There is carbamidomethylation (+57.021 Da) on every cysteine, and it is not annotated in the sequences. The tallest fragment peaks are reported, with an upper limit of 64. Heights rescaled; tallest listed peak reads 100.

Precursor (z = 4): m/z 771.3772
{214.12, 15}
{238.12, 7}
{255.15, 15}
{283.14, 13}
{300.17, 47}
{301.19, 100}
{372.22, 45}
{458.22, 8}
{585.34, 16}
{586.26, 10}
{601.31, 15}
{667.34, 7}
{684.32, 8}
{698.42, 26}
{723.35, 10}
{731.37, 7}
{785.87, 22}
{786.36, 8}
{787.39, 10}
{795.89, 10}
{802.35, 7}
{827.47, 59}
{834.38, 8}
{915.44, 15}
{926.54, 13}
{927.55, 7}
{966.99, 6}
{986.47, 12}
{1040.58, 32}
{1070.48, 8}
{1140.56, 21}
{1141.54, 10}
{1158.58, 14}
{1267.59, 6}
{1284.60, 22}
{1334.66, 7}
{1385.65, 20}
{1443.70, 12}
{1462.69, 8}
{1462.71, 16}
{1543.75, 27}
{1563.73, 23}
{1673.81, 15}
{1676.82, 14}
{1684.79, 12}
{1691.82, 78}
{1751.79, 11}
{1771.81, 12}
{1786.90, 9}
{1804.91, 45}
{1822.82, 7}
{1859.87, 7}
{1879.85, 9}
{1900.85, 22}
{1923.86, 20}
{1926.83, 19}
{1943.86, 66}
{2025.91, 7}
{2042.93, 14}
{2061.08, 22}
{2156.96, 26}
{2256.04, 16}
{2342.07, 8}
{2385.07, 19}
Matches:
1. KNHK[+43.0058]EEM[+15.9949]SQLTGQNSGDVNVEINVAPGK (80%)
Assigned peaks: 214.12 VN internal | 301.19 y3 | 372.22 y4 | 585.34 y6 | 586.26 b9^2 | 684.32 b11-H2O^2 | 698.42 y7 | 785.87 b13^2 | 827.47 y8 | 834.38 b14-NH3^2 | 926.54 y9 | 1040.58 y10 | 1070.48 b19-NH3^2 | 1267.59 b10-NH3 | 1284.60 b10 | 1385.65 b11 | 1684.79 b14 | 1771.81 b15 | 1879.85 b17-CH4SO | 1926.83 b17-NH3 | 1943.86 b17 | 2025.91 b18-NH3 | 2042.93 b18 | 2156.96 b19 | 2256.04 b20 | 2385.07 b21

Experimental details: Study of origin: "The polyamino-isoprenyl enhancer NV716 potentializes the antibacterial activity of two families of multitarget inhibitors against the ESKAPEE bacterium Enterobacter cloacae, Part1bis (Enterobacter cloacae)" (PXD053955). The sample was obtained from Enterobacter cloacae. Sample details: strain: ATCC 23355; material: cell lysate; extract: streptavidin enrichment of click-labelled proteins. The peptides come from proteins digested with trypsin. Mass spectrometer: Q Exactive Plus. Where isotope peaks gave a fragment's charge, it was converted to its singly charged m/z.